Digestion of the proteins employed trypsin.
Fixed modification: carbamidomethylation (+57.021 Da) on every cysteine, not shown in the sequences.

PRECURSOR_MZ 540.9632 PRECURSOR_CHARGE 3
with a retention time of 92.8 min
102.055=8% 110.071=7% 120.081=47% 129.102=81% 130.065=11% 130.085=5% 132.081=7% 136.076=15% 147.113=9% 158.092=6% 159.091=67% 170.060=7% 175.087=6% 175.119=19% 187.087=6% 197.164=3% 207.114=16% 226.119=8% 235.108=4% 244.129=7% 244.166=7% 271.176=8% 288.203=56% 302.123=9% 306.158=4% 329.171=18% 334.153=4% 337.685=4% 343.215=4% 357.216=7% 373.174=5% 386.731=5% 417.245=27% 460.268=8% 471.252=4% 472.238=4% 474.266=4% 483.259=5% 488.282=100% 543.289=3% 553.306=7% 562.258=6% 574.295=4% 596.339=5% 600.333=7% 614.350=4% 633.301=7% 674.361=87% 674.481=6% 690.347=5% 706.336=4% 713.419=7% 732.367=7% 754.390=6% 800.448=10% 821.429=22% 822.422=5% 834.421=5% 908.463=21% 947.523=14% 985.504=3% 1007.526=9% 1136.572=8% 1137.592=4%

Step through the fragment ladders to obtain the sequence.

Neutral mass 1619.868 Da (precursor m/z 540.9632, 3+).

y ladder as read from the C-terminus, with water plus a proton (19.018) as the base:
y1 175.119: +156.101 = R
y2 288.203: +113.084 = L/I
y3 417.245: +129.042 = E
y4 488.282: +71.037 = A
y5 674.361: +186.079 = W
y6 821.429: +147.068 = F
y7 908.463: +87.034 = S
y8 1007.526: +99.063 = V
y9 1136.572: +129.046 = E
Difference between MH+ and the last y ion: 484.30 = an unresolved gap

From the N-terminus, the b series, with one proton (1.007) as its origin:
b? 357.216: +356.209 = an unresolved gap
b? 614.350: +257.134 = a gap that could be A + W, or E + K, or R + T
b? 713.419: +99.069 = V
b? 800.448: +87.029 = S
b? 947.523: +147.075 = F

Across the two ladders, b 357.216 to the complement of y 1136.572: 128.09 = K

Putting the steps together: <gap 356.209>KEVSFWAELR. This is not a full sequence. L = Leu or Ile.

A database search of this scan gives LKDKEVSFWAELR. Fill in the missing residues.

356.209 = LKD (calculated 356.206)
The whole peptide comes to 1619.867 Da, against 1619.868 measured.

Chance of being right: 0.99
Identified fragments: imm(E) (102.055) | imm(F) (120.081) | y1-NH3 (158.092) | imm(W) (159.091) | y1 (175.119) | internal SF-CO (207.114) | internal SF (235.108) | internal KD (244.129) | y2-NH3 (271.176) | y2 (288.203) | internal FW-CO (306.158) | y5-NH3(2+) (329.171) | internal FW (334.153) | y5(2+) (337.685) | b3 (357.216) | internal DKE (373.174) | y3 (417.245) | y4-NH3 (471.252) | internal DKEV (472.238) | b8(2+) (474.266) | y4 (488.282) | b5-H2O (596.339) | b5 (614.350) | y5 (674.361) | y11(2+) (690.347) | b6 (713.419) | y12(2+) (754.390) | b7 (800.448) | y6 (821.429) | y7 (908.463) | b8 (947.523) | y8 (1007.526) | y9 (1136.572)